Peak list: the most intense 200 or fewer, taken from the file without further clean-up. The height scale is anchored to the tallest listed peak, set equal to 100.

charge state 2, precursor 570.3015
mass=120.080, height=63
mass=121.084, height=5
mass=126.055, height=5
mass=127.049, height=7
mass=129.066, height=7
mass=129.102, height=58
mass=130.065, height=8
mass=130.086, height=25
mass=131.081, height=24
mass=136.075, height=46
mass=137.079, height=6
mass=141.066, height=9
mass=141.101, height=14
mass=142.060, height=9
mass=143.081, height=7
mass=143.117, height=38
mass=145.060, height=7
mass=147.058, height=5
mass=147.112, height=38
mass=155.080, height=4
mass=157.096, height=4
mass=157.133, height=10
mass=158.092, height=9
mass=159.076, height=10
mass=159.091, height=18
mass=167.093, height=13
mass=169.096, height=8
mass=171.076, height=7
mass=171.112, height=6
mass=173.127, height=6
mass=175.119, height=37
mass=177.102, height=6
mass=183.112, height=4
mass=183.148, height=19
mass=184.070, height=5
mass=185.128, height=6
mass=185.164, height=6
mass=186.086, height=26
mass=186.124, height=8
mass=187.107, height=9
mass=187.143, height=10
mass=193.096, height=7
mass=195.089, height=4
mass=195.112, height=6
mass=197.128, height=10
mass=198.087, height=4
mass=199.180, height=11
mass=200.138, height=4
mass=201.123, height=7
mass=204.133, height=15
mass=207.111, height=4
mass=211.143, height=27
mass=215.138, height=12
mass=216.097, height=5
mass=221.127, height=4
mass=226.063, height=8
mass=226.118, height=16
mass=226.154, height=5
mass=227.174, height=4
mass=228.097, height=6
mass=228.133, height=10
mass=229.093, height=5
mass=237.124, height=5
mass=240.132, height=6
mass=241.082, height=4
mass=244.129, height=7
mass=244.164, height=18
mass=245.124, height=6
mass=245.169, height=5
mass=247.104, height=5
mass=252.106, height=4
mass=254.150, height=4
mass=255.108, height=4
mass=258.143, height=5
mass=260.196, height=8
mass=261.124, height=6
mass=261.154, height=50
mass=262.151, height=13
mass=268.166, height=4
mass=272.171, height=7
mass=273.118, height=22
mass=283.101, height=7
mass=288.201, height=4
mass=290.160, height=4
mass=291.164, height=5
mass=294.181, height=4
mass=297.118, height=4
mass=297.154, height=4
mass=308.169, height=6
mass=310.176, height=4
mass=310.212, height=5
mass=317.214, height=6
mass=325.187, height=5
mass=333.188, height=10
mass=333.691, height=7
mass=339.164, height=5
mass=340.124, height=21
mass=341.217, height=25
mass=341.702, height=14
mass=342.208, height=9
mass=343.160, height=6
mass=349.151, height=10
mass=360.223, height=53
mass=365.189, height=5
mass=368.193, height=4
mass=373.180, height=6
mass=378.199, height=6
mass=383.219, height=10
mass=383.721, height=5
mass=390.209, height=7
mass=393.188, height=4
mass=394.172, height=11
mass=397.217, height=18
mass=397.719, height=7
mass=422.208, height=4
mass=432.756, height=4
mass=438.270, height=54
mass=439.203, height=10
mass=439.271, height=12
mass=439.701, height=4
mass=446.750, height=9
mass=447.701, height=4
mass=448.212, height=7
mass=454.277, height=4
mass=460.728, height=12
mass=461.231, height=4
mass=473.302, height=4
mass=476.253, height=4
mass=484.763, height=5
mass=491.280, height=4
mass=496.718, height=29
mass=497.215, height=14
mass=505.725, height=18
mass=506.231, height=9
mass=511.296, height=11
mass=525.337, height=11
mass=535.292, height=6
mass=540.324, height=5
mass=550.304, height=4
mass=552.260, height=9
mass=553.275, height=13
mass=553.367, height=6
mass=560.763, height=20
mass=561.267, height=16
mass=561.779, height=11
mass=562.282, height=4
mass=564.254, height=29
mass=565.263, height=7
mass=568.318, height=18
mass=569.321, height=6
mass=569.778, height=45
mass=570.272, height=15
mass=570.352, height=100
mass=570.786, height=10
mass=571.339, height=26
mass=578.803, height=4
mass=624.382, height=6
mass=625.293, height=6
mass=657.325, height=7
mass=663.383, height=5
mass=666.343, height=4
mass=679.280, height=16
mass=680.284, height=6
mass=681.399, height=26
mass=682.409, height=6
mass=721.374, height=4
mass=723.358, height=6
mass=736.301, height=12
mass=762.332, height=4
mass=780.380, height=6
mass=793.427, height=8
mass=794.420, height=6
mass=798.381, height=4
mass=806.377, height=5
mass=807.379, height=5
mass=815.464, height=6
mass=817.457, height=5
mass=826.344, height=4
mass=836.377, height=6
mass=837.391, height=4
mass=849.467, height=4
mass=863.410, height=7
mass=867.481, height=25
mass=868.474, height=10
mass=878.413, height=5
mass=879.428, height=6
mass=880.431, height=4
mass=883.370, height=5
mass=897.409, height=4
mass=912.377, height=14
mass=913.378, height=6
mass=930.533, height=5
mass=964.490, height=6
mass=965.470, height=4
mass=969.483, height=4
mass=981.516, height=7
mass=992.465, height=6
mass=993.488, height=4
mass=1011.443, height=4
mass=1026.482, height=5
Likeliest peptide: [Carbamidomethyl]-TNWGIGHGIK (0.90)
Modifications: carbamidomethylation on the N-terminus; Formula: C51H78N16O14; Share of listed intensity explained: 15%; Cleavages seen: 9 of 9; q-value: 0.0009; Order taken from the database: none
Fragment annotation:
m/z 129.102: y1-H2O
m/z 147.112: y1
m/z 681.399: y7
m/z 867.481: y8
m/z 130.086: y1-NH3
m/z 131.081: a1
m/z 273.118: b2
m/z 159.091: immonium W
m/z 511.296: y5
m/z 561.779: p-NH3²⁺
m/z 159.076: b1
m/z 260.196: y2
m/z 981.516: y9
m/z 964.490: y9-NH3
m/z 317.214: y3
m/z 245.124: a2
m/z 624.382: y6
m/z 993.488: b9
m/z 562.282: p-NH3²⁺+i
m/z 454.277: y4
m/z 255.108: b2-H2O

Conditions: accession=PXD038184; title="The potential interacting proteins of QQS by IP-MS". This one is from Arabidopsis thaliana. Conditions of this sample: material: anthers; time: flower stage 12-15; extract: immunoprecipitate. Proteolysis was carried out with trypsin. Acquisition: HCD on LTQ.